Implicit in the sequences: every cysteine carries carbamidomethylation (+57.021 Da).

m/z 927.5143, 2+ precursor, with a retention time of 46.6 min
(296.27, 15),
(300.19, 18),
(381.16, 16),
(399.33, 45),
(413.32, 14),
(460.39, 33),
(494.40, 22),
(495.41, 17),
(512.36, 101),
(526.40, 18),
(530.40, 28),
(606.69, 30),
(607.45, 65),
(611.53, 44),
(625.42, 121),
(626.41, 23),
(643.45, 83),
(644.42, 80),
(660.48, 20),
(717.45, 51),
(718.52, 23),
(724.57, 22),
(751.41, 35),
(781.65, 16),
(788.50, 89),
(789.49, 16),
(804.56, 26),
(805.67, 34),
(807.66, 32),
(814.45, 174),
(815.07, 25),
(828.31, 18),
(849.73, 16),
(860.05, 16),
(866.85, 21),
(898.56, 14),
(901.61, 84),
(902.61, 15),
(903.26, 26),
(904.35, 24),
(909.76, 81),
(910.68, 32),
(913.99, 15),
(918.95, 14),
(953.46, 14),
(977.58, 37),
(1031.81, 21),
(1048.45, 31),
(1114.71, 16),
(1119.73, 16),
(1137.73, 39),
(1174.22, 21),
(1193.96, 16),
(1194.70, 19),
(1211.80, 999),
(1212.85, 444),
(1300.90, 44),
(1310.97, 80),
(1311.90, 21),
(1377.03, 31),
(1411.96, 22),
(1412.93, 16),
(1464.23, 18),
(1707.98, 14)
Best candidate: LLSETVPNVIAGSISPEK, 99%
PTMs: none
Calculated mass: 1853.0146 Da
Precursor error: -0.3 ppm
Share of listed intensity explained: 68%
Backbone bonds with an ion: 10 of 17
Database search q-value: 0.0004
Protein match: Methionyl-tRNA formyltransferase (fmt, P94463)
Fragment matches: 296.27 [b3-H2O], 460.39 [y4], 526.40 [b5-H2O], 606.69 [y12 2+], 625.42 [b6-H2O], 643.45 [b6], 660.48 [y6], 717.45 [y7], 718.52 [y7 13C], 788.50 [y8], 789.49 [y8 13C], 805.67 [y16-H2O 2+], 814.45 [y16 2+], 901.61 [y9], 902.61 [y9 13C], 1119.73 [b11-H2O], 1137.73 [b11], 1211.80 [y12], 1212.85 [y12 13C], 1310.97 [y13], 1311.90 [y13 13C], 1411.96 [y14], 1412.93 [y14 13C], 1707.98 [b17]

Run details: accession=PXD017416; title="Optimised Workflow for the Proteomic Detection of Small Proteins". Sample origin: Bacillus subtilis subsp. subtilis str. 168. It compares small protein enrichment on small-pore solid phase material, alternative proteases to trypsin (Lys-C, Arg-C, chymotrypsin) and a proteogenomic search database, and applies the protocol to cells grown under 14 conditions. Sample conditions: strain: 168 trp+; material: cells (intracellular proteins); extract: Lys-C digest; method: LTQ Orbitrap Elite, CID. Proteins were proteolysed with trypsin. Fragmentation by CID. Fragment masses are of low resolution, good to about 0.5 m/z.